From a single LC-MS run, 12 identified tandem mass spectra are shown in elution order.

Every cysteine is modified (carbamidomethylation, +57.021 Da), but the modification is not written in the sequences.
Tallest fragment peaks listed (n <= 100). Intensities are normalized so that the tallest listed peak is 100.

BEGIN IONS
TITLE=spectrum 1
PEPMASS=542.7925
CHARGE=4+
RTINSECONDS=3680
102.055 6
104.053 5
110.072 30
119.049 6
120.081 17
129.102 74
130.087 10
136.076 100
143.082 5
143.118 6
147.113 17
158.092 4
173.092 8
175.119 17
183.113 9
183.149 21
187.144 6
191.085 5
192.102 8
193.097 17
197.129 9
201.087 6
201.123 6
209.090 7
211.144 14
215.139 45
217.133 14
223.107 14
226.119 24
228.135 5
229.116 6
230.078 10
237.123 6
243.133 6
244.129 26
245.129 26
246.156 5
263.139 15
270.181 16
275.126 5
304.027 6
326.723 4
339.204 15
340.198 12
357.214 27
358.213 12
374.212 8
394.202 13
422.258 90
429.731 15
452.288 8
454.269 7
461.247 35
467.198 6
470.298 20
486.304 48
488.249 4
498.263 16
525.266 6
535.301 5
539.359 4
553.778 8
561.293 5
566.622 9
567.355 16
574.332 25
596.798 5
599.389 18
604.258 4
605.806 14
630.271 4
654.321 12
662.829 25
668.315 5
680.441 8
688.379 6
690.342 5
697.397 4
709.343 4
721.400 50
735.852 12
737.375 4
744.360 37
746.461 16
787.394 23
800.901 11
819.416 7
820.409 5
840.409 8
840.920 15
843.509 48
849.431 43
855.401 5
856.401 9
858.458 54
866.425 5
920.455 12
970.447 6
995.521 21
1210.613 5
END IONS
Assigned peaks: 175.119 y1 +R; 246.156 y2 +A; 374.212 y3 +Q; 461.247 y4 +S; 574.332 y5 +I; 721.400 y6 +F; 858.458 y7 +H; 429.731 y7(2+); 995.521 y8 +H; 498.263 y8(2+); 1210.613 y10 +SQ; 605.806 y10(2+); 662.829 y11(2+) +N; 744.360 y12(2+) +Y; 800.901 y13(2+) +L; 849.431 y14(2+) +P; 566.622 y14(3+); 229.116 b2 +ID; 357.214 b3 +K; 470.298 b4 +I; 567.355 b5 +P; 680.441 b6 +L; 843.509 b7 +Y; 422.258 b7(2+); 158.092 y1-17; 553.778 y9-17(2+); 596.798 y10-18(2+); 654.321 y11-17(2+); 735.852 y12-17(2+); 840.920 y14-17(2+); 339.204 b3-18; 452.288 b4-18; 201.123 a2; 539.359 a5; 183.149 internal-IP-28; 211.144 internal-IP; 244.129 internal-DK; 275.126 internal-HH; 454.269 internal-DKIP; 467.198 internal-NSQH; 488.249 internal-PLYN; 110.072 imm. H; 120.081 imm. F; 136.076 imm. Y
Best hit: IDKIPLYNSQHHFISQAR isolated at M+1 (confident)

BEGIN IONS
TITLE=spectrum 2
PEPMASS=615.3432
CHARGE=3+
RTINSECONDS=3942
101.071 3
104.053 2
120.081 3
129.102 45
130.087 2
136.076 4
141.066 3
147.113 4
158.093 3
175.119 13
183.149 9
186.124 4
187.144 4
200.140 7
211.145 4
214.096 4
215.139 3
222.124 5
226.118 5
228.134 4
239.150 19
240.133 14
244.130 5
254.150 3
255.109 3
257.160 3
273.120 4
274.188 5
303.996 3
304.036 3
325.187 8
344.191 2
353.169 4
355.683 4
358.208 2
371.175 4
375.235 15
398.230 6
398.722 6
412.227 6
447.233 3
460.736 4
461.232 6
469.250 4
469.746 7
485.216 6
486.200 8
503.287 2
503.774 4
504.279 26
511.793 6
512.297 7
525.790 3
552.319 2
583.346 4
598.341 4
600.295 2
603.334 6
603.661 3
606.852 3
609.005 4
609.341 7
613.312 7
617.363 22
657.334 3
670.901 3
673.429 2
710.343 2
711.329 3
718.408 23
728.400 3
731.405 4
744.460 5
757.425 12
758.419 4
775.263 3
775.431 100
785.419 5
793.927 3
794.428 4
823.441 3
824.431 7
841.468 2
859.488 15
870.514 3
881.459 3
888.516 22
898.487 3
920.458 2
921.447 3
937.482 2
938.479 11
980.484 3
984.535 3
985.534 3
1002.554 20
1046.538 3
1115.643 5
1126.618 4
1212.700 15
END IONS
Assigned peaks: 175.119 y1 +R; 274.188 y2 +V; 375.235 y3 +T; 504.279 y4 +E; 617.363 y5 +I; 718.408 y6 +T; 775.431 y7 +G; 888.516 y8 +I; 1002.554 y9 +N; 1115.643 y10 +L; 1212.700 y11 +P; 606.852 y11(2+); 670.901 y12(2+) +K; 793.927 y14(2+) +MD; 257.160 b2 +QK; 841.468 b7; 785.419 b14(2+); 158.093 y1-17; 358.208 y3-17; 244.130 y4-17(2+); 757.425 y7-18; 870.514 y8-18; 985.534 y9-17; 598.341 y11-17(2+); 239.150 b2-18; 240.133 b2-17; 120.081 b2-18(2+); 371.175 b3-17; 485.216 b4-18; 486.200 b4-17; 613.312 b5-18; 355.683 b6-18(2+); 823.441 b7-18; 824.431 b7-17; 412.227 b7-18(2+); 937.482 b8-18; 938.479 b8-17; 469.250 b8-18(2+); 469.746 b8-17(2+); 525.790 b9-18(2+); 101.071 a1; 609.005 prec-18(3+); 609.341 prec-17(3+); 183.149 internal-PL-28; 187.144 internal-TI-28; 200.140 internal-LN-28; 211.145 internal-PL; 215.139 internal-TI; 228.134 internal-LN; 325.187 internal-PLN; 104.053 imm. M; 794.428 y14(2+) M+1
Best hit: QKMDKPLNIGTIETVR isolated at M+1 (confident)

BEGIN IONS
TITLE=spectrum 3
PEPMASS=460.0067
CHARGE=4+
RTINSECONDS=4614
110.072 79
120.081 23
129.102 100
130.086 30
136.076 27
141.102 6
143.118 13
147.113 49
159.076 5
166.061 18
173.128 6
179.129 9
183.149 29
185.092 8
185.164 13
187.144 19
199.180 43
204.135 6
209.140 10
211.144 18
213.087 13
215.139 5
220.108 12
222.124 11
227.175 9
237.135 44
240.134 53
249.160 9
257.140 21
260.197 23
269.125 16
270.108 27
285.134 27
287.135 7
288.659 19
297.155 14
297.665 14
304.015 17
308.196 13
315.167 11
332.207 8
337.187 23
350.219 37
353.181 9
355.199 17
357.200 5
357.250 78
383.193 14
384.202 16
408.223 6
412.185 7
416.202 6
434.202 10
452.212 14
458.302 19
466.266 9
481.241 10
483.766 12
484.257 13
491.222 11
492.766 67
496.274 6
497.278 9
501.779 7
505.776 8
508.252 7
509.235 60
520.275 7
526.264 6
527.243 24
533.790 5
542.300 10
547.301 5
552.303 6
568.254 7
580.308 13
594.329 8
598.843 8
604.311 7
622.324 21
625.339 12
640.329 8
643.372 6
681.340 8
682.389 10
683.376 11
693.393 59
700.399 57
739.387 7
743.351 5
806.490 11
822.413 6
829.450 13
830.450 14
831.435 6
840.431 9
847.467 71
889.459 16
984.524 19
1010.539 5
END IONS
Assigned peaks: 147.113 y1 +K; 260.197 y2 +L; 357.250 y3 +P; 179.129 y3(2+); 458.302 y4 +T; 643.372 y6 +GQ; 700.399 y7 +G; 847.467 y8 +F; 984.524 y9 +H; 492.766 y9(2+); 542.300 y10(2+) +V; 598.843 y11(2+) +I; 355.199 b3 +EKP; 527.243 b5 +DG; 640.329 b6 +I; 129.102 y1-18; 130.086 y1-17; 682.389 y7-18; 683.376 y7-17; 829.450 y8-18; 483.766 y9-18(2+); 484.257 y9-17(2+); 533.790 y10-17(2+); 240.134 b2-18; 337.187 b3-18; 452.212 b4-18; 509.235 b5-18; 622.324 b6-18; 681.340 b13-17(2+); 183.149 internal-PL-28; 185.092 internal-PD-28; 199.180 internal-II-28; 209.140 internal-VH-28; 211.144 internal-PL; 213.087 internal-PD; 227.175 internal-II; 237.135 internal-VH; 257.140 internal-HF-28; 269.125 internal-GQT-18; 270.108 internal-PDG; 285.134 internal-HF; 287.135 internal-GQT; 350.219 internal-IVH; 383.193 internal-PDGI; 384.202 internal-VHF; 496.274 internal-PDGII; 110.072 imm. H; 120.081 imm. F; 830.450 y8-18 M+1
Best hit: EKPDGIIVHFGGQTPLK isolated at M+1 (confident)

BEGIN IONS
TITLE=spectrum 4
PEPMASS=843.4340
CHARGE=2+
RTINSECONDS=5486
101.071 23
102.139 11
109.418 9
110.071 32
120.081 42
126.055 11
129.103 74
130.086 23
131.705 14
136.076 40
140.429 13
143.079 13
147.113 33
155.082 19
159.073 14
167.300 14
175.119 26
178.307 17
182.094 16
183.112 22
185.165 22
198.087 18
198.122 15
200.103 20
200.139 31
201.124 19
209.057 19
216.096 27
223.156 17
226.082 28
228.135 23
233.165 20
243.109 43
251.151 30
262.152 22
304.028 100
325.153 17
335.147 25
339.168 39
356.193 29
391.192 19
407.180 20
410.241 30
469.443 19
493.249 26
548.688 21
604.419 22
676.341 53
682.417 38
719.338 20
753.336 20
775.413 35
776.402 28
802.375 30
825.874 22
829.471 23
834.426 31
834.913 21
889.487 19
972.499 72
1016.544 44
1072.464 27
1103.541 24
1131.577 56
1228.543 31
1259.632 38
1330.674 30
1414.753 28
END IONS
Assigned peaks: 175.119 y1 +R; 262.152 y2 +S; 391.192 y3 +E; 676.341 y5 +WV; 775.413 y6 +V; 1016.544 y8 +QI; 1131.577 y9 +N[+0.9840]; 1259.632 y10 +Q; 1330.674 y11 +A; 243.109 b2 +QN; 356.193 b3 +L; 226.082 b2-17; 339.168 b3-17; 101.071 a1; 834.426 prec-18(2+); 834.913 prec-17(2+)
Best hit: QNLAQN[+0.9840]QIVWVESR (confident)

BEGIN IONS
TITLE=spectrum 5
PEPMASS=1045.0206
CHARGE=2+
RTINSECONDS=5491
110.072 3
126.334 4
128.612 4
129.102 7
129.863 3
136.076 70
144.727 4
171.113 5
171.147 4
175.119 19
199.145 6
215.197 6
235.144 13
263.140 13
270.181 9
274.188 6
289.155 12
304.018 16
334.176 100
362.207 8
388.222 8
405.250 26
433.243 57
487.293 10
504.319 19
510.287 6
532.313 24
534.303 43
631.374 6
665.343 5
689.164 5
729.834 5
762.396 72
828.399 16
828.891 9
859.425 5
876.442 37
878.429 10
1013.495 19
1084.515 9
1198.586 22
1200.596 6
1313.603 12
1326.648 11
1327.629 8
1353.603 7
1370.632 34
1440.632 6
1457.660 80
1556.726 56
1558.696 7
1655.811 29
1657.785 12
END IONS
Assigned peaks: 175.119 y1 +R; 274.188 y2 +V; 534.303 y4 +PY; 665.343 y5 +M; 762.396 y6 +P; 876.442 y7 +N; 1013.495 y8 +H; 1198.586 y10 +NA; 1313.603 y11 +D; 1370.632 y12 +G; 1457.660 y13 +S; 1556.726 y14 +V; 1655.811 y15 +V; 828.399 y15(2+); 171.113 b2 +GL; 334.176 b3 +Y; 433.243 b4 +V; 532.313 b5 +V; 631.374 b6 +V; 1326.648 b13; 1353.603 y12-17; 1440.632 y13-17; 405.250 a4; 504.319 a5; 171.147 internal-VV-28; 199.145 internal-VV; 235.144 internal-YV-28; 263.140 internal-YV; 362.207 internal-YVV; 110.072 imm. H; 136.076 imm. Y
Best hit: GLYVVVSGDNAHNPMPYVR isolated at M+1 (confident)

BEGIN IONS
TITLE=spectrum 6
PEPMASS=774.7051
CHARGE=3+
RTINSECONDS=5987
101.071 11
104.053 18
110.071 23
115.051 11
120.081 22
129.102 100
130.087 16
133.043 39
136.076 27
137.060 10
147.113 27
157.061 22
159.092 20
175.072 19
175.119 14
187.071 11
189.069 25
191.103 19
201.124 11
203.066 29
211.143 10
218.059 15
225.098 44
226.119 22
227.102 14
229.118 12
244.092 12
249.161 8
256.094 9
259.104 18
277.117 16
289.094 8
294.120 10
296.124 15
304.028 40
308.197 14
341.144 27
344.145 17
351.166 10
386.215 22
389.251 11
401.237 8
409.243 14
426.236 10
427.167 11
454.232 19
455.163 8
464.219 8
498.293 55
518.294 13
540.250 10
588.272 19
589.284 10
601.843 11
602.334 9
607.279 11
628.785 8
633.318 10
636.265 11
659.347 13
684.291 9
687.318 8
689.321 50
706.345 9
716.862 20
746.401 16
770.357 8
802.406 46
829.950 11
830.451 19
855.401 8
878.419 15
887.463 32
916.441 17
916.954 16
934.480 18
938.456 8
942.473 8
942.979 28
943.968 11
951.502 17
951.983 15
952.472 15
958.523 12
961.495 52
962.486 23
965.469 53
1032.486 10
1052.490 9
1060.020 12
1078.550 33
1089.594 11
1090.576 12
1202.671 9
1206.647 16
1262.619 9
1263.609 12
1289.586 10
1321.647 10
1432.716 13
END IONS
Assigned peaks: 147.113 y1 +K; 389.251 y3 +NK; 518.294 y4 +E; 633.318 y5 +D; 746.401 y6 +L; 961.495 y8 +SQ; 1089.594 y9 +K; 1202.671 y10 +L; 601.843 y10(2+); 659.347 y11(2+) +D; 1432.716 y12 +D; 716.862 y12(2+); 829.950 y14(2+) +LI; 887.463 y15(2+) +D; 951.502 y16(2+) +Q; 1060.020 y18(2+) +GC; 203.066 b2 +SD; 129.102 y1-18; 130.087 y1-17; 942.473 y16-18(2+); 942.979 y16-17(2+); 175.072 a2; 344.145 internal-IDD; 101.071 imm. Q; 133.043 imm. C(cam); 830.451 y14(2+) M+1
Best hit: SDGCQDLIDDLKSQLDENKK isolated at M+1 (confident)

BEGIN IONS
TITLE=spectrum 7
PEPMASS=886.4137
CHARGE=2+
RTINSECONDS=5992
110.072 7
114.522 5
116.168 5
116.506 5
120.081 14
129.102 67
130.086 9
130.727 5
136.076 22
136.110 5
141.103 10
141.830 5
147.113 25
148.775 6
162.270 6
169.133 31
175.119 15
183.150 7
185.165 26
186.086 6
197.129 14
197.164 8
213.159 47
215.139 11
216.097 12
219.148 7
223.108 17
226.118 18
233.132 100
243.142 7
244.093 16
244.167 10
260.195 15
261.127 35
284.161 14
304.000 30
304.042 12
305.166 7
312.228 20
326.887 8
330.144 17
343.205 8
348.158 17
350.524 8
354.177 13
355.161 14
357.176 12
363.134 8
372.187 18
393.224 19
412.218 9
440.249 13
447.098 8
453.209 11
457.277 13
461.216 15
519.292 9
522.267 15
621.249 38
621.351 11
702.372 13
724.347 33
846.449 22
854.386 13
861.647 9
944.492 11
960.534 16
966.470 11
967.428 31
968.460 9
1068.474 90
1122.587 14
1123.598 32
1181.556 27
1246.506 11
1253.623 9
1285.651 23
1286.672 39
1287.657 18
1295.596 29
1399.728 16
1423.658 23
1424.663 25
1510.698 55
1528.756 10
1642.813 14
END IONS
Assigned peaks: 175.119 y1 +R; 393.224 y3 +FA; 522.267 y4 +E; 724.347 y6 +AM; 967.428 y8 +NE; 1068.474 y9 +T; 1181.556 y10 +I; 1295.596 y11 +N; 1423.658 y13 +GA; 1510.698 y14 +S; 261.127 b2 +M[+15.9949]I; 348.158 b3 +S; 197.129 b2-64; 284.161 b3-64; 330.144 b3-18; 412.218 b5-64; 233.132 a2; 216.097 internal-SGA; 120.081 imm. F; 1424.663 y13 M+1
Best hit: M[+15.9949]ISGANITNEAMEFAR isolated at M+1 (confident)

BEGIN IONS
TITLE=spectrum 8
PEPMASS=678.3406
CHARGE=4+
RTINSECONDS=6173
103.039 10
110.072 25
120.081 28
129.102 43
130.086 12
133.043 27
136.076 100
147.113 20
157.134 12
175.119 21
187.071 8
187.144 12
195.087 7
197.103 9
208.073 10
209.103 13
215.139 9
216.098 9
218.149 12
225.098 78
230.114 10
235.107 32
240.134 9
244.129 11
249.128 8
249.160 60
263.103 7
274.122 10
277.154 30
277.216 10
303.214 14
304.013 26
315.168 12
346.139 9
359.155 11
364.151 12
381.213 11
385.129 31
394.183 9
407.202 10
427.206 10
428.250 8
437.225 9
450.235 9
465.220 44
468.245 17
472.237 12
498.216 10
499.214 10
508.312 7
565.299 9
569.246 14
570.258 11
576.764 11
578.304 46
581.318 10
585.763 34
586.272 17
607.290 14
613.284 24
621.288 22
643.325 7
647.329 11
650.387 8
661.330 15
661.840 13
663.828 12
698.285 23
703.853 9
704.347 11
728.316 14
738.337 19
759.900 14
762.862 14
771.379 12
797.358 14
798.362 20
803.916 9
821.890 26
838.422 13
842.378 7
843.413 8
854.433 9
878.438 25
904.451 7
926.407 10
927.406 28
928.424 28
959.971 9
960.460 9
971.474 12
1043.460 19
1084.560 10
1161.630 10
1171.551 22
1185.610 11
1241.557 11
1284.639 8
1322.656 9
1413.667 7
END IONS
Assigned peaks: 147.113 y1 +K; 218.149 y2 +A; 381.213 y3 +Y; 843.413 y7; 971.474 y8 +Q; 1084.560 y9 +I; 1185.610 y10 +T; 1322.656 y11 +H; 661.840 y11(2+); 759.900 y13(2+) +PV; 209.103 b2 +HA; 394.183 b4 +QG; 465.220 b5 +A; 578.304 b6 +I; 738.337 b7 +C; 129.102 y1-18; 130.086 y1-17; 437.225 a5; 346.139 internal-EYA-18; 364.151 internal-EYA; 110.072 imm. H; 120.081 imm. F; 133.043 imm. C(cam); 136.076 imm. Y
Best hit: HAQGAICYTTSPVHTIQSFVEYAK isolated at M+2 (fairly confident)

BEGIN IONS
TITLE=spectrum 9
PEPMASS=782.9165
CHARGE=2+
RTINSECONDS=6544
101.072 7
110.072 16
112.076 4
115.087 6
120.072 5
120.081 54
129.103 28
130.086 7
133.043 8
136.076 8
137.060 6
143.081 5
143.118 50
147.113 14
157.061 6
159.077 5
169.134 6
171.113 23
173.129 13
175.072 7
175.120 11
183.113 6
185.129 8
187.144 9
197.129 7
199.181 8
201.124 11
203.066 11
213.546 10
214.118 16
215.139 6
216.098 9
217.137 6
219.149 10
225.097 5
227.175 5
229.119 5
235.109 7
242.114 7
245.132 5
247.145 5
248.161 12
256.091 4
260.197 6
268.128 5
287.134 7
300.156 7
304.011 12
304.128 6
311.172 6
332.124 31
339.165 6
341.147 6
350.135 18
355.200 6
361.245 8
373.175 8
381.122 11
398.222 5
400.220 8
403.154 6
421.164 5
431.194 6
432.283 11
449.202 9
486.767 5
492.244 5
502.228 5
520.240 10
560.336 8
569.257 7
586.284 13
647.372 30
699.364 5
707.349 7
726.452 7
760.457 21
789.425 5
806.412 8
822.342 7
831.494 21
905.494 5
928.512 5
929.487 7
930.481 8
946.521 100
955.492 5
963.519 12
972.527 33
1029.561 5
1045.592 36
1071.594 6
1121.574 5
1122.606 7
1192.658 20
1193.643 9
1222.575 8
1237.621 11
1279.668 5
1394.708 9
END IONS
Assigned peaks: 147.113 y1 +K; 248.161 y2 +T; 361.245 y3 +L; 432.283 y4 +A; 560.336 y5 +Q; 647.372 y6 +S; 760.457 y7 +I; 831.494 y8 +A; 946.521 y9 +D; 1045.592 y10 +V; 1192.658 y11 +F; 1394.708 y13 +N[+0.9840]S; 171.113 b2 +AV; 373.175 b4 +N[+0.9840]S; 520.240 b5 +F; 129.103 y1-18; 130.086 y1-17; 928.512 y9-18; 929.487 y9-17; 268.128 b3-18; 502.228 b5-18; 143.118 a2; 492.244 a5; 173.129 internal-IS-28; 175.072 internal-N[+0.9840]S-28; 183.113 internal-IS-18; 185.129 internal-AI; 187.144 internal-LT-28; 197.129 internal-LT-18; 201.124 internal-IS; 203.066 internal-N[+0.9840]S; 215.139 internal-LT; 216.098 internal-SQ; 219.149 internal-FV-28; 235.109 internal-SF; 247.145 internal-FV; 287.134 internal-SQA; 300.156 internal-DAI; 332.124 internal-N[+0.9840]SF-18; 350.135 internal-N[+0.9840]SF; 400.220 internal-AISQ; 449.202 internal-VN[+0.9840]SF; 101.072 imm. Q; 120.081 imm. F
Best hit: AVN[+0.9840]SFVDAISQALTK (fairly confident)

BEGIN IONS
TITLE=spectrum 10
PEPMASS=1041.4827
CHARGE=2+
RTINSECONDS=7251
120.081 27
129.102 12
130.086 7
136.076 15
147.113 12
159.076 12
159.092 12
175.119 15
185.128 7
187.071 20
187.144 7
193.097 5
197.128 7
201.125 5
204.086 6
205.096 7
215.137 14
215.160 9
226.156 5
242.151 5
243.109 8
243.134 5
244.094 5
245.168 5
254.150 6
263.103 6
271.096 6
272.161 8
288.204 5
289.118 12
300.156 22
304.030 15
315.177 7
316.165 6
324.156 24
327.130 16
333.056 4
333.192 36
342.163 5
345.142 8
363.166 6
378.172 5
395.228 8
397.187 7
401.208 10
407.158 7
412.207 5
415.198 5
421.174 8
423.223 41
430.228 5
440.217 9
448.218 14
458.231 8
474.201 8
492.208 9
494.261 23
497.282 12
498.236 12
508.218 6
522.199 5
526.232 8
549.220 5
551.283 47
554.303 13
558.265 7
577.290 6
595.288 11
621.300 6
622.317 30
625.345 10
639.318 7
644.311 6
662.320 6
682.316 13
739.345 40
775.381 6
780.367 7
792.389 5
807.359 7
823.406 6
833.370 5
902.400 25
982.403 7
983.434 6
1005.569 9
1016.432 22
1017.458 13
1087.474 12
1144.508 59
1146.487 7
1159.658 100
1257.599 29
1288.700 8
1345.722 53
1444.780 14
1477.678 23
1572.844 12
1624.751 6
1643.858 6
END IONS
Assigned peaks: 147.113 y1 +K; 333.192 y2 +W; 448.218 y3 +D; 595.288 y4 +F; 682.316 y5 +S; 739.345 y6 +G; 902.400 y7 +Y; 1016.432 y8 +N; 1087.474 y9 +A; 1144.508 y10 +G; 1257.599 y11 +L; 1477.678 y13 +GY; 1624.751 y14 +F; 187.071 b2 +N[+0.9840]A; 300.156 b3 +I; 401.208 b4 +T; 458.231 b5 +G; 662.320 b7 +FG; 129.102 y1-18; 130.086 y1-17; 316.165 y2-17; 440.217 b5-18; 644.311 b7-18; 807.359 b8-18; 159.076 a2; 272.161 a3; 430.228 a5; 242.151 internal-LGA; 243.109 internal-GAN; 363.166 internal-TGFG; 407.158 internal-GSFD; 120.081 imm. F; 136.076 imm. Y; 159.092 imm. W
Best hit: N[+0.9840]AITGFGYLGANYGSFDWK (confident)

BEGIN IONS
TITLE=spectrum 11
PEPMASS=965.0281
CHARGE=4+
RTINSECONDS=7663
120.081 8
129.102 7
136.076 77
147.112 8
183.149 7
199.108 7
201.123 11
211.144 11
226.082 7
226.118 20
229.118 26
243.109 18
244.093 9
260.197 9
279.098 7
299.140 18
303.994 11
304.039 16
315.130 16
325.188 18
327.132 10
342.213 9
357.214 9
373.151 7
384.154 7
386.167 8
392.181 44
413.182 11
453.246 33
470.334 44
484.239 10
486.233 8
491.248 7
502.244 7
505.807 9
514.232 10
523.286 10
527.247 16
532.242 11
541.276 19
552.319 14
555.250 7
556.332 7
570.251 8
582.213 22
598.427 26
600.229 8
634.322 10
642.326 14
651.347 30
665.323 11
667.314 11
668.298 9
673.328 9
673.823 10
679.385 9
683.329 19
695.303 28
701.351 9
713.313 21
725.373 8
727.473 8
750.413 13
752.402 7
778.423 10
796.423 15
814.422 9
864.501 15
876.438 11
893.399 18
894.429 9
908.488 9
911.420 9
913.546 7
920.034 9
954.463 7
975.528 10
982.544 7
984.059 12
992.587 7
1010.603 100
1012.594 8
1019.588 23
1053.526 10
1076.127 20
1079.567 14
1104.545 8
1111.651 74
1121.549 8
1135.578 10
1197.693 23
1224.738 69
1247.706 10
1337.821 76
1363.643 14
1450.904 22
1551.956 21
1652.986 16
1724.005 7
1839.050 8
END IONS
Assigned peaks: 147.112 y1 +K; 260.197 y2 +L; 470.334 y4 +PL; 598.427 y5 +K; 727.473 y6 +E; 913.546 y7 +W; 1010.603 y8 +P; 505.807 y8(2+); 1111.651 y9 +T; 556.332 y9(2+); 1224.738 y10 +I; 1337.821 y11 +I; 1450.904 y12 +I; 1551.956 y13 +T; 1652.986 y14 +T; 1839.050 y16 +DA; 920.034 y16(2+); 984.059 y17(2+) +Q; 1019.588 y18(2+) +A; 1076.127 y19(2+) +I; 1197.693 y22(2+) +GSV; 229.118 b2 +ID; 392.181 b3 +Y; 555.250 b4 +Y; 713.313 b6 +GT; 911.420 b8 +PT; 1121.549 b10 +PL; 1363.643 b12 +NQ; 129.102 y1-18; 992.587 y8-18; 695.303 b6-18; 893.399 b8-18; 201.123 a2; 527.247 a4; 183.149 internal-PL-28; 199.108 internal-TP; 211.144 internal-PL; 243.109 internal-NQ; 244.093 internal-QD; 279.098 internal-DY; 299.140 internal-YY-28; 315.130 internal-AQD; 325.188 internal-PLN; 327.132 internal-YY; 357.214 internal-GSVI; 384.154 internal-YYG; 386.167 internal-AQDA; 413.182 internal-PWE; 453.246 internal-PLNQ; 514.232 internal-TPWE; 523.286 internal-PTPLN; 541.276 internal-PWEK; 651.347 internal-PTPLNQ; 136.076 imm. Y
Best hit: IDYYGTPTPLNQVGSVIAQDATTIIITPWEKPLLK isolated at M+1 (confident)

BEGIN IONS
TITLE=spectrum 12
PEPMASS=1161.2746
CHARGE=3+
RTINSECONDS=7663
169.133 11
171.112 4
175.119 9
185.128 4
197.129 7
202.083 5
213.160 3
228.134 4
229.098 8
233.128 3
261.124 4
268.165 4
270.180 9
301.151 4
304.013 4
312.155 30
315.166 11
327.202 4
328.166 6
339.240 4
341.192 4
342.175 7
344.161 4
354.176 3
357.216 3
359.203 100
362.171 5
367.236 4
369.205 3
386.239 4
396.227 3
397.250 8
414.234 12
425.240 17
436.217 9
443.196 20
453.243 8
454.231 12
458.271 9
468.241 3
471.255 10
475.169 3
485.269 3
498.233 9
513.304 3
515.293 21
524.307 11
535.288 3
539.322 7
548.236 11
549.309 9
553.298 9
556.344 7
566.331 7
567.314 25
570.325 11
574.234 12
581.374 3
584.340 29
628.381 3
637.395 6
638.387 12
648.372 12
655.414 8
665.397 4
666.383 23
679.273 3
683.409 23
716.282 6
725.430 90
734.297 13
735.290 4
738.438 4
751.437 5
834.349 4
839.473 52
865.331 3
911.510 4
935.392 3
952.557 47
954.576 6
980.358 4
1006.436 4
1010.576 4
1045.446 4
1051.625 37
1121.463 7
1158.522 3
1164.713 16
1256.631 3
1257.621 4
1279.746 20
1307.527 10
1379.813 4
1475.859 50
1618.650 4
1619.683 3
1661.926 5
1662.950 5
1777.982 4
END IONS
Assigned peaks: 175.119 y1 +R; 359.203 y3 +PS; 458.271 y4 +V; 515.293 y5 +G; 628.381 y6 +L; 725.430 y7 +P; 839.473 y8 +N; 952.557 y9 +L; 1051.625 y10 +V; 1164.713 y11 +I; 1279.746 y12 +D; 1475.859 y14 +PV; 738.438 y14(2+); 1661.926 y16 +GE; 171.112 b2 +GI; 270.180 b3 +V; 357.216 b4 +S; 471.255 b5 +N; 584.340 b6 +I; 683.409 b7 +V; 911.510 b9 +PM; 1010.576 b10 +V; 341.192 y3-18; 342.175 y3-17; 453.243 b5-18; 454.231 b5-17; 566.331 b6-18; 567.314 b6-17; 665.397 b7-18; 666.383 b7-17; 556.344 a6; 655.414 a7; 169.133 internal-VP-28; 197.129 internal-VP; 202.083 internal-SN; 213.160 internal-IV; 228.134 internal-NI; 229.098 internal-PM; 233.128 internal-PY-28; 261.124 internal-PY; 268.165 internal-PLG; 301.151 internal-VSN; 312.155 internal-PVD; 315.166 internal-SNI; 327.202 internal-NIV; 328.166 internal-VPM; 344.161 internal-PYT-18; 362.171 internal-PYT; 367.236 internal-PLGV; 414.234 internal-IVSN; 425.240 internal-PVDI; 443.196 internal-PMVD; 524.307 internal-PVDIV; 548.236 internal-PYTAD; 637.395 internal-PVDIVL
Best hit: GIVSNIVPMVDM[+15.9949]PYTADGEPVDIVLNPLGVPSR isolated at M+1 (fairly confident)

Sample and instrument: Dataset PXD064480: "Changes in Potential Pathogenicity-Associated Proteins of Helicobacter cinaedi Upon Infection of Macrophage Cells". The sample material stems from Helicobacter cinaedi CCUG 18818 = ATCC BAA-847. Recorded for this sample: strain: ATCC BAA-847. Proteins were subjected to digestion with trypsin. Instrument for these spectra: Q Exactive HF.